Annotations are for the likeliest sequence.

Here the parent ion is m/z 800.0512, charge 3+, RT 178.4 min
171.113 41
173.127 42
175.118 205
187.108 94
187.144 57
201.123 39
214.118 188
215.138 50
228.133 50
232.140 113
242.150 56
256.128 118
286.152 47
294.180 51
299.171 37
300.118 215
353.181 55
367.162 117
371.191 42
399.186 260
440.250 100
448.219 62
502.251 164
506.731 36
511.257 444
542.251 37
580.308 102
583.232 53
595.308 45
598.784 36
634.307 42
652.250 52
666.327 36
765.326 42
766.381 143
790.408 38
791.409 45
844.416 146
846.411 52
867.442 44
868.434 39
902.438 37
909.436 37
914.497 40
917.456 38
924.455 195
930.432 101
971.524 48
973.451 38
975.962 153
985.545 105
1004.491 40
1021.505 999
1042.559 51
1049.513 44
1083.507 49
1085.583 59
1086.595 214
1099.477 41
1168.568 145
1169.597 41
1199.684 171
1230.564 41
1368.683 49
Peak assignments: 175.118 is y1, 580.308 is y4, 766.381 is y5, 867.442 is y6, 924.455 is y7, 1021.505 is y8, 511.257 is y8^2+, 1168.568 is y9, 1368.683 is y11, 975.962 is y17^2+, 214.118 is b2, 448.219 is b4, 1230.564 is b12, 286.152 is y2-H2O, 1004.491 is y8-NH3, 502.251 is y8-H2O^2+, 1099.477 is b11-H2O, 173.127 is int. SL-CO, 201.123 is int. SL, 256.128 is int. PGT, 367.162 is int. PPGD, 583.232 is int. PPGDTN[Deamidated]
Peptide matches:
1. VNFSPPGDTN[Deamidated]SLFPGTWYLER (prob. 99%)
Modifications: deamidation on N10
Matched intensity: 54%
Residues the ladder does not order: V1-N2, F3-S4, P5-N10, S11-L12, Y18-E20

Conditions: The sample analysed here came from Homo sapiens. Experimental condition: material: colon mucosal biopsy (sigmoid colon); clinical group: healthy; treatment: formalin-fixed paraffin-embedded; time: 30 min at room temperature before stabilization; method: label-free nanoLC-MS/MS, Q Exactive Plus, positive HCD. Enzyme: trypsin. Fragmentation | HCD.